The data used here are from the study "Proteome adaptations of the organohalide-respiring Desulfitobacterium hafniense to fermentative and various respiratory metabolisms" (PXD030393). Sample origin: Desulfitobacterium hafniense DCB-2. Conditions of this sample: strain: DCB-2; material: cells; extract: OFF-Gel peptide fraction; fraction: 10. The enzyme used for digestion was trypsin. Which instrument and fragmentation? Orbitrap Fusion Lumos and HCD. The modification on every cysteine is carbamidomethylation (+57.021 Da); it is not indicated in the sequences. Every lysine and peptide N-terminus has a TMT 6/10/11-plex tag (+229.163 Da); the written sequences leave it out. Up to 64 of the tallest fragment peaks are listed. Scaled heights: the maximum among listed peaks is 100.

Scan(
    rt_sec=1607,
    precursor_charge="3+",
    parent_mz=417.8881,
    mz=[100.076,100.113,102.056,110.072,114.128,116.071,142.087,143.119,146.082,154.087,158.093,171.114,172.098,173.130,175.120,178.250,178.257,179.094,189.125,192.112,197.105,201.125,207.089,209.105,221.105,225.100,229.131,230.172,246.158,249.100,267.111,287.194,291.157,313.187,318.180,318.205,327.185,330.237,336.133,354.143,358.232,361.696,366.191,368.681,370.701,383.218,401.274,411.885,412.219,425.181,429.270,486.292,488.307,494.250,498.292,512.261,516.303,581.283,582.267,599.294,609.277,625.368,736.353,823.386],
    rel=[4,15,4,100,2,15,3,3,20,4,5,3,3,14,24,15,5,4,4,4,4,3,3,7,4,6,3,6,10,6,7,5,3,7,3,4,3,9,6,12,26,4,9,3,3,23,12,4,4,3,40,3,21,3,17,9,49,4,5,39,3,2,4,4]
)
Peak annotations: 102.06 = immonium E, 110.07 = immonium H, 158.09 = y1-NH3, 175.12 = y1, 192.11 = y3^2+, 197.11 = internal SH-CO, 207.09 = internal SH-H2O, 209.11 = internal HA, 225.10 = internal SH, 229.13 = y2-NH3, 230.17 = intact tag, 246.16 = y2, 249.10 = internal EH-H2O, 267.11 = internal EH, 287.19 = b1, 318.18 = b5-H2O^2+, 327.19 = b5^2+, 330.24 = a2, 336.13 = internal HSE-H2O, 354.14 = internal HSE, 358.23 = b2, 361.70 = b6-H2O^2+, 366.19 = y3-NH3, 368.68 = y6^2+, 370.70 = b6^2+, 383.22 = y3, 401.27 = a3, 411.89 = prec-H2O^3+, 412.22 = prec-H2O^3+ iso1, 425.18 = internal SEHA, 429.27 = b3, 488.31 = a4, 494.25 = y4-H2O, 498.29 = b4-H2O, 512.26 = y4, 516.30 = b4, 581.28 = y5-H2O, 582.27 = y5-NH3, 599.29 = y5, 736.35 = y6, 823.39 = y7
Candidate: GAASHSEHAR
Chance of being right: 0.99
Modified residues: only the fixed ones
Elemental formula: C48[13C]4H83N18[15N]O17
Monoisotopic mass: 1250.6319 Da
Precursor mass error: +8.4 ppm
Share of listed intensity explained: 78%
Protein: Carbon monoxide dehydrogenase (Dhaf_2798, B8FXA3)
Position in protein: 109-118
Order not shown by the fragments: none